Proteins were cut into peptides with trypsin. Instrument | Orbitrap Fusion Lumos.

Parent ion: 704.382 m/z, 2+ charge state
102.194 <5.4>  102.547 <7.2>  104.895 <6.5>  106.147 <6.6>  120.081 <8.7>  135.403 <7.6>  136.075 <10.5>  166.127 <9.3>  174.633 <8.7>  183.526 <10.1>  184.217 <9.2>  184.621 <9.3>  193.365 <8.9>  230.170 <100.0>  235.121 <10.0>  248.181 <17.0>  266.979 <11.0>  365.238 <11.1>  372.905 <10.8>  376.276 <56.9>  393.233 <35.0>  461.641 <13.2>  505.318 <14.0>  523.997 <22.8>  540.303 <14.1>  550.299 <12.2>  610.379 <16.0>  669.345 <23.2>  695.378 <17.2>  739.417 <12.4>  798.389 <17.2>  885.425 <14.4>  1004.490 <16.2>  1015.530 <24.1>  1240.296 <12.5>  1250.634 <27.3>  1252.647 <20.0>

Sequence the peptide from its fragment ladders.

Converting the precursor at m/z 704.382 (2+) to neutral mass gives 1406.749 Da.

y series read C-terminus first; origin at water plus a proton (19.018):
y1 376.276: +357.258 = K(+229.16)
y3 610.379: +234.103 = perhaps A + Y, or F + S, or H + P (order unknown)
y4 739.417: +129.038 = E
y6 1015.530: +276.113 = perhaps E + F (order unknown)
Difference between MH+ and the last y ion: 392.23 = Y with the terminal +229.16

b ladder (N-terminus first), start = proton (1.007):
b1 393.233: +392.226 = Y with the terminal +229.16
b2 540.303: +147.070 = F
b3 669.345: +129.042 = E
b4 798.389: +129.044 = E
b5 885.425: +87.036 = S
Gap from the last b ion to MH+ - H2O: 504.32 = perhaps F + K(+229.16) (order unknown)

Between the cleavages of b 885.425 and y 376.276, by the precursor mass: 147.06 = F

The matched sequence, [TMT6plex]-YFEESFK[TMT6plex], has a theoretical mass of 1406.749 Da.

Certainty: 99%
Peak labels: 376.276 (y_1); 610.379 (y_3); 739.417 (y_4); 1015.530 (y_6); 393.233 (b_1); 540.303 (b_2); 669.345 (b_3); 798.389 (b_4); 885.425 (b_5); 365.238 (a_1); 695.378 (prec-H2O^2); 120.081 (imm. F); 136.075 (imm. Y); 230.170 (tag ion)